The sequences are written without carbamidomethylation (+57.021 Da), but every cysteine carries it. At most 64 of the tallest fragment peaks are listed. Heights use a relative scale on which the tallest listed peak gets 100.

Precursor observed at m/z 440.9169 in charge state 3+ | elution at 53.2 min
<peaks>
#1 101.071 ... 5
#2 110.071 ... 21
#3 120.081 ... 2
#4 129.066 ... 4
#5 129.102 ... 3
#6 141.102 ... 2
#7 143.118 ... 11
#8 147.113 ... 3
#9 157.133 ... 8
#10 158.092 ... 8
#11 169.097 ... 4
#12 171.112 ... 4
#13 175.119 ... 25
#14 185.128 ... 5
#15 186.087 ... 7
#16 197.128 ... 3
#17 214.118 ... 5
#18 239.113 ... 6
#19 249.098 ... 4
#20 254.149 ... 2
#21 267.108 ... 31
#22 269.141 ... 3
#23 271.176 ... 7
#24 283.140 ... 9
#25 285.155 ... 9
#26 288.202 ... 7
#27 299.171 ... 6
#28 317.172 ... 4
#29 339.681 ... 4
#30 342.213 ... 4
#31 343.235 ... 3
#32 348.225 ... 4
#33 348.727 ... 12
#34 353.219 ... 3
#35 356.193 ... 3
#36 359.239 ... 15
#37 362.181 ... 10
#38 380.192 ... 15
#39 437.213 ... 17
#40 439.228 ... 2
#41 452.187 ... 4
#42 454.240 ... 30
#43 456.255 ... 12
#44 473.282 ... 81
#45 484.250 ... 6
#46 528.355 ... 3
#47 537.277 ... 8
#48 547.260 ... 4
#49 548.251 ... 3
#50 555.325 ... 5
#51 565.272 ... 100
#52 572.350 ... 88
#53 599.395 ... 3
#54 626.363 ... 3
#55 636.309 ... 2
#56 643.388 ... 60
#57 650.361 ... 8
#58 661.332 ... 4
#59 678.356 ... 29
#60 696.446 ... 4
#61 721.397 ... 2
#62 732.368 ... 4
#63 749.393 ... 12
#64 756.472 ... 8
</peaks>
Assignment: HEIGQIAVNALR - 99%
Calculated mass: 1319.7310 Da
Precursor error: -1.6 ppm
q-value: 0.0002
Organism: Segatella baroniae
Order not shown by the fragments: H1-E2
Fragment ions: 175.119 is y1, 288.202 is y2, 359.239 is y3, 473.282 is y4, 572.350 is y5, 643.388 is y6, 756.472 is y7, 267.108 is b2, 380.192 is b3, 437.213 is b4, 565.272 is b5, 283.140 is b5^2+, 678.356 is b6, 339.681 is b6^2+, 749.393 is b7, 158.092 is y1-NH3, 271.176 is y2-NH3, 342.213 is y3-NH3, 456.255 is y4-NH3, 555.325 is y5-NH3, 626.363 is y6-NH3, 249.098 is b2-H2O, 362.181 is b3-H2O, 547.260 is b5-H2O, 548.251 is b5-NH3, 661.332 is b6-NH3, 732.368 is b7-NH3, 239.113 is a2, 537.277 is a5, 650.361 is a6, 721.397 is a7, 143.118 is IG-CO internal, 157.133 is IA-CO internal, 171.112 is IG internal, 185.128 is IA internal, 186.087 is GQ internal, 214.118 is VN internal, 285.155 is AVN internal, 299.171 is IGQ internal, 356.193 is AVNA internal, 101.071 is imm(Q), 110.071 is imm(H)

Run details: Source species: Segatella baroniae B14. Recorded for this sample: strain: B14; material: cells; medium: M2-B. The protein sample was treated with trypsin for digestion. Setup: Q Exactive HF, HCD.